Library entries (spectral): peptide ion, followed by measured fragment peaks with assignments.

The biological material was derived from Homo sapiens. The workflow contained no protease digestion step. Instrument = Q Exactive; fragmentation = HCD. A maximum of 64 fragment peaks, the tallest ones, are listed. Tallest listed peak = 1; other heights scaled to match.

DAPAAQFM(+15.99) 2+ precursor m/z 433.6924
99.056|0.049 101.072|0.059 [imm Q] 102.056|0.057 [y1-CH4SO] 110.072|0.063
115.087|0.039 120.082|0.287 [imm F] 127.040|0.034 129.103|0.412
132.103|0.029 136.077|0.104 141.067|0.116 141.103|0.132 [internal-AP-CO]
149.028|0.066 159.078|1.000 [a2] 166.054|0.999 [y1] 169.098|0.238 [internal-AP]
187.073|0.278 [b2] 200.104|0.081 [internal-AQ] 223.109|0.027 226.157|0.056
229.156|0.042 238.120|0.028 240.136|0.218 [internal-APA] 249.125|0.141 [y2-CH4SO]
257.163|0.101 271.142|0.054 [internal-AAQ] 276.137|0.036 [internal-QF] 284.126|0.075 [b3]
288.031|0.031 297.010|0.028 300.147|0.181 308.660|0.601
313.124|0.543 [y2] 332.146|0.030 339.241|0.030 340.201|0.073
340.660|0.026 347.174|0.035 [internal-AQF] 355.164|0.068 [b4] 360.158|0.025
368.196|0.476 [internal-PAAQ] 421.190|0.033 423.173|0.087 [y3-H2O] 424.154|0.053 [y3-NH3]
426.200|0.048 [b5] 427.201|0.089 441.183|0.038 [y3] 448.222|0.050 [y4-CH4SO]
470.244|0.070 477.184|0.034 487.270|0.115 498.238|0.078
502.233|0.025 512.221|0.046 [y4] 515.265|0.281 [internal-PAAQF] 518.642|0.027
519.260|0.121 [y5-CH4SO] 536.217|0.144 593.692|0.029 594.025|0.028
615.363|0.030 616.313|0.080 [y6-CH4SO] 680.313|0.198 [y6] 734.299|0.108
P(correct): 0.99

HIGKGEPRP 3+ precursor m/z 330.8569
110.072|0.909 [imm H] 115.087|0.067 116.071|0.096 [y1] 120.082|0.611
129.103|1.000 130.087|0.093 134.046|0.219 136.077|0.057
143.083|0.091 147.114|0.184 154.087|0.055 159.078|0.069
173.130|0.183 174.993|0.212 176.990|0.411 185.117|0.136 [y3^2]
186.125|0.100 187.073|0.058 187.109|0.096 189.125|0.502
195.114|0.118 199.109|0.093 211.146|0.063 223.157|0.290 [a2]
227.104|0.137 238.144|0.118 [b5-H2O^2] 243.147|0.072 [internal-GKG] 245.079|0.066
247.149|0.062 [b5^2] 251.152|0.210 [b2] 252.999|0.092 254.163|0.146 [y2-H2O]
254.996|0.056 256.167|0.095 258.147|0.087 270.196|0.116
272.174|0.147 [y2] 276.157|0.091 278.699|0.058 290.163|0.108 [b3-H2O]
295.197|0.301 297.674|0.122 300.189|0.057 300.220|0.108
308.174|0.088 [b3] 309.195|0.138 311.672|0.098 [b6^2] 325.203|0.112
369.227|0.844 [y3] 370.709|0.144 [y7^2] 371.242|0.072 373.211|0.397
399.238|0.174 421.762|0.067 425.237|0.061 425.571|0.065
427.252|0.135 [y8^2] 452.301|0.060 459.333|0.081 470.311|0.056
500.287|0.099 528.281|0.132 555.293|0.305 [y5] 740.412|0.072 [y7]
P(correct): 0.99

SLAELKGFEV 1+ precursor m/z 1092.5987
120.082|0.066 [imm F] 121.401|0.096 129.103|0.468 136.077|0.120
173.129|0.069 [a2] 201.088|0.212 [internal-AE] 201.125|0.188 [b2] 230.083|0.277
235.076|0.069 242.188|0.332 [internal-LK] 272.162|0.258 [b3] 311.108|0.276
314.173|0.240 [internal-LAE] 334.142|0.058 [internal-GFE] 350.104|0.101 350.139|0.294
373.211|0.116 [a4] 383.195|0.232 398.140|0.080 399.170|0.056
401.206|1.000 [b4] 419.158|0.129 425.242|0.058 437.169|0.086
462.238|0.106 [internal-KGFE] 468.283|0.057 469.269|0.070 486.295|0.270 [a5]
495.157|0.057 496.280|0.201 [b5-H2O] 513.168|0.208 514.290|0.486 [b5]
538.203|0.087 550.255|0.070 566.195|0.064 575.323|0.117
579.317|0.838 [y5] 600.194|0.075 626.342|0.075 642.386|0.132 [b6]
665.264|0.097 681.398|0.172 [b7-H2O] 683.269|0.126 692.402|0.382 [y6]
699.408|0.555 [b7] 701.264|0.061 719.275|0.108 725.412|0.068
729.259|0.119 747.272|0.140 775.404|0.085 796.356|0.086
818.483|0.251 [a8] 821.445|0.117 [y7] 828.467|0.056 [b8-H2O] 832.357|0.060
846.478|0.638 [b8] 860.354|0.064 878.522|0.138 892.483|0.147 [y8]
975.520|0.478 [b9] 993.534|0.068 1028.477|0.075 1074.590|0.191 [precursor-H2O]
P(correct): 0.99

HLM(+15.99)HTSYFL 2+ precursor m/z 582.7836
121.085|0.098 129.103|0.537 132.103|0.209 [y1] 136.077|0.898 [imm Y]
200.141|0.180 212.104|0.161 213.161|0.071 215.141|0.215
223.109|0.063 223.157|0.090 [a2] 226.157|0.100 231.099|0.136
233.166|0.060 251.152|0.140 [b2] 279.172|0.553 [y2] 283.146|0.177 [internal-YF-CO]
302.173|0.069 309.647|0.063 [b5-H2O^2] 311.141|0.098 [internal-YF] 318.652|0.225 [b5^2]
321.163|0.082 331.150|0.074 339.658|0.062 340.155|0.155
344.157|0.129 352.237|0.089 353.163|0.768 [b6-H2O^2] 354.216|0.139
362.168|0.598 [b6^2] 369.264|1.000 397.704|0.081 402.696|0.089
411.699|0.122 420.698|0.308 429.703|0.557 434.695|0.539 [b7-H2O^2]
443.701|0.343 [b7^2] 454.305|0.058 471.238|0.062 483.241|0.248
484.328|0.233 503.239|0.289 517.237|0.096 [b8^2] 535.249|0.119 [b4]
550.800|0.304 636.300|0.082 [b5] 659.331|0.067 [b6-CH4SO] 687.308|0.079
705.319|0.285 [b6-H2O] 723.330|0.256 [b6] 738.432|0.090 738.933|0.128
755.369|0.070 794.402|0.066 804.385|0.109 822.394|0.147 [b7-CH4SO]
858.400|0.138 [a7] 862.460|0.094 868.384|0.305 [b7-H2O] 886.394|0.430 [b7]
933.467|0.055 948.472|0.095 969.465|0.065 [b8-CH4SO] 1033.461|0.086 [b8]
P(correct): 0.99